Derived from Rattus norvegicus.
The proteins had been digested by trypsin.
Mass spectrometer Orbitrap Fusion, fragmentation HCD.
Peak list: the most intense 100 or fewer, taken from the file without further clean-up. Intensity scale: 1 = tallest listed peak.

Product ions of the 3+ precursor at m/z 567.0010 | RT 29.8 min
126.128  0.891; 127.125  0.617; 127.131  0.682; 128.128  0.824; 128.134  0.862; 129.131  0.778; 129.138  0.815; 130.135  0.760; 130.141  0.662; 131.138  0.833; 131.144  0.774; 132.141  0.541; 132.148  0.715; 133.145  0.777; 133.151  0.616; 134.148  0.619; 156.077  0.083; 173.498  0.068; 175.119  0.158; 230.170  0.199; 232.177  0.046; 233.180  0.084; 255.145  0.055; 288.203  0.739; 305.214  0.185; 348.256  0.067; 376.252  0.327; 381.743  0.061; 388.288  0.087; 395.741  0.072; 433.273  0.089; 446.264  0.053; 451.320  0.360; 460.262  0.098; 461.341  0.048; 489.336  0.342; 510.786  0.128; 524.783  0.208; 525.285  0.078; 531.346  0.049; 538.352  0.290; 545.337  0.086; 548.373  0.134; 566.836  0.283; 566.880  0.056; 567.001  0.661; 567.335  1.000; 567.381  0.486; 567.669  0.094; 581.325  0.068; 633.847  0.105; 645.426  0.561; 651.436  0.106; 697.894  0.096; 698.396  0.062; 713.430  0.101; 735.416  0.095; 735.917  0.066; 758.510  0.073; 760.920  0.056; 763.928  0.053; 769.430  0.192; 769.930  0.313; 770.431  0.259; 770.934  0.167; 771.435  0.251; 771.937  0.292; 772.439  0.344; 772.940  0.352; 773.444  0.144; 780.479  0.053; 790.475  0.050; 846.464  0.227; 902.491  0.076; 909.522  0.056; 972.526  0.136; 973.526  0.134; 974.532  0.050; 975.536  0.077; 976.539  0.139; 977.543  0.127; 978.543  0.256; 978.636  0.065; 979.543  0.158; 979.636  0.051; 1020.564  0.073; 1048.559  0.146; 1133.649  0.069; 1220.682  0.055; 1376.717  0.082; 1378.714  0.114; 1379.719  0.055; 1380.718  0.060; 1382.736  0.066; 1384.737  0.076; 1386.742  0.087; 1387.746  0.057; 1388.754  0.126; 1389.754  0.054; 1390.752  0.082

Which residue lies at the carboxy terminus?
Lysine (K)

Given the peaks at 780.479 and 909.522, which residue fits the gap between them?
Difference 129.043, in line with glutamate (E) (residue mass 129.043).

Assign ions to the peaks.
- 126.128: tag reporter
- 127.125: tag reporter
- 127.131: tag reporter
- 128.128: tag reporter
- 128.134: tag reporter
- 129.131: tag reporter
- 129.138: tag reporter
- 130.135: tag reporter
- 130.141: tag reporter
- 131.138: tag reporter
- 131.144: tag reporter
- 132.141: tag reporter
- 132.148: tag reporter
- 133.145: tag reporter
- 133.151: tag reporter
- 134.148: tag reporter
- 305.214: intact tag
- 395.741: b4++
- 451.320: y1
- 460.262: b5++
- 510.786: y6-H2O++
- 524.783: b6++
- 525.285: b6++ M+1
- 538.352: y2
- 545.337: b2-NH3
- 567.001: prec+++
- 567.335: prec+++ M+1
- 567.669: prec+++ M+2
- 581.325: b7++
- 651.436: y3
- 780.479: y4
- 790.475: b4
- 902.491: b5-NH3
- 909.522: y5
- 1020.564: a6
- 1048.559: b6

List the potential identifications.
1. [TMTpro]-RTVEEELSK[TMTpro] (0.99)